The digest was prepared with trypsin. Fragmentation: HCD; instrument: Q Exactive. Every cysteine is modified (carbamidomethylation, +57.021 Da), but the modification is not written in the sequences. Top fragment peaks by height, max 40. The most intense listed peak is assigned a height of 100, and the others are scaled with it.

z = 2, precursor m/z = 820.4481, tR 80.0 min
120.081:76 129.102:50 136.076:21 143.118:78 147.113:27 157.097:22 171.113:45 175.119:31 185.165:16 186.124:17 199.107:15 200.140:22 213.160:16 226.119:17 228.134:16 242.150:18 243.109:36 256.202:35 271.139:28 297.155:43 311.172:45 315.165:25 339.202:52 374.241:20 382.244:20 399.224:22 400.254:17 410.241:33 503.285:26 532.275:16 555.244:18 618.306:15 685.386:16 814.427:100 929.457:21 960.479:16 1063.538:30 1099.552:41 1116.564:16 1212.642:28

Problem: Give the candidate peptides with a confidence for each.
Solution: {"LGASVIGIDPVDENIK": "99%"}

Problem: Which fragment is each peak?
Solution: y1-18 (129.102); a2 (143.118); y1 (147.113); b2 (171.113); internal-VI-28 (185.165); internal-NI-28 (200.140); internal-VI (213.160); internal-NI (228.134); b3 (242.150); b4-18 (311.172); internal-GASV (315.165); y3 (374.241); internal-IGID (399.224); b5-18 (410.241); y4 (503.285); internal-PVDEN (555.244); y5 (618.306); y7 (814.427); y8 (929.457); y10 (1099.552); y11 (1212.642)